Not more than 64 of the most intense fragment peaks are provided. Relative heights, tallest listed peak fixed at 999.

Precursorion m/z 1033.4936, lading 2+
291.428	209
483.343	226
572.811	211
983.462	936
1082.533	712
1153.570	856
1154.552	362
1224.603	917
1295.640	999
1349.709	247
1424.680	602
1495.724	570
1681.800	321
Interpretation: VVADGEAEAAAVAW(+31.99)ATEFAR 0.35; or none of these 0.65
Observed mass: 2064.973 Da
Assignments:
mz,ion
983.462,y8
1082.533,y9
1153.570,y10
1224.603,y11
1295.640,y12
1424.680,y13
1495.724,y14
1681.800,y16

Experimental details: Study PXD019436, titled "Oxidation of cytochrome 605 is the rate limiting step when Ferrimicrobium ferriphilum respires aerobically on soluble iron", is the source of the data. Organism(s): Ferrimicrobium acidiphilum DSM 19497. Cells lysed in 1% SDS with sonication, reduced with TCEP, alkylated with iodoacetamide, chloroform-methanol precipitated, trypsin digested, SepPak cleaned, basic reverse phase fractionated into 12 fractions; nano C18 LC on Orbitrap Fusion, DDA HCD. The proteins underwent trypsin digestion. The mass spectrometer used was Orbitrap Fusion, with HCD as the fragmentation method.